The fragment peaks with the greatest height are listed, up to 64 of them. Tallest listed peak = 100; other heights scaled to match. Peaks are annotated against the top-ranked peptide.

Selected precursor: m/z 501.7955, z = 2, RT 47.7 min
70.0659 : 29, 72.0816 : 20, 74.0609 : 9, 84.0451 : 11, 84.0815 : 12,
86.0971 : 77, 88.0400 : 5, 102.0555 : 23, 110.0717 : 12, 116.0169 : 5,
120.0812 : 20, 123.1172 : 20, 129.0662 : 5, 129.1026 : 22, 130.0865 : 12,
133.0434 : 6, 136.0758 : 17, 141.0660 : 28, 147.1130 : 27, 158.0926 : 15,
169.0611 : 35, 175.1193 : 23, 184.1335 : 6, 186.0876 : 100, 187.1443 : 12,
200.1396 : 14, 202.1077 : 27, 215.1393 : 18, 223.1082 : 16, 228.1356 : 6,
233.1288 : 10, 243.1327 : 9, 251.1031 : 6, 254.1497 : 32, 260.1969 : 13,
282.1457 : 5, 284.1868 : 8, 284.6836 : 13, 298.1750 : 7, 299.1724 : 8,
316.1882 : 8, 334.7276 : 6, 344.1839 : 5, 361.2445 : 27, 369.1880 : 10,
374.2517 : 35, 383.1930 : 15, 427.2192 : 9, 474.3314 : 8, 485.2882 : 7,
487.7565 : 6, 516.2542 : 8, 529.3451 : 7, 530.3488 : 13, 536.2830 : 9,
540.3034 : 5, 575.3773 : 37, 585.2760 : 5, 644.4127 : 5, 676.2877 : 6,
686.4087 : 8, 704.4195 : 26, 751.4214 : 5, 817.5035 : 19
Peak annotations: 147.1130 -> y1; 260.1969 -> y2; 361.2445 -> y3; 474.3314 -> y4; 575.3773 -> y5; 704.4195 -> y6; 817.5035 -> y7; 186.0876 -> b2; 299.1724 -> b3; 129.1026 -> y1-H2O; 130.0865 -> y1-NH3; 686.4087 -> y6-H2O; 169.0611 -> b2-NH3; 282.1457 -> b3-NH3; 158.0926 -> a2; 187.1443 -> int(TI-CO); 200.1396 -> int(NL-CO); 215.1393 -> int(TI); 228.1356 -> int(NL); 243.1327 -> int(LE); 298.1750 -> int(TIT-H2O); 316.1882 -> int(TIT); 344.1839 -> int(LET); 74.0609 -> imm T; 84.0451 -> imm E-H2O; 84.0815 -> imm K-NH3; 86.0971 -> imm L/I; 102.0555 -> imm E
Top hit: ANLETITIK
Confidence: high, 99%
Modifications: none
Monoisotopic mass: 1001.5757 Da
Intensity explained: 55%
Bonds covered: 7 of 8
Taxon: Ectocarpus siliculosus
Residues the ladder does not order: A1-N2

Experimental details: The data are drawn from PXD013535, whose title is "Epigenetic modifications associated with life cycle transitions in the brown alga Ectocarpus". The origin of the sample is Ectocarpus siliculosus. Sample conditions: strain: Ec32; material: histones from isolated nuclei; extract: acid-extracted histones, SDS-PAGE gel band, protease digest. Cleavage enzyme: trypsin. Instrument used: Q Exactive HF-X. Fragmentation used: HCD.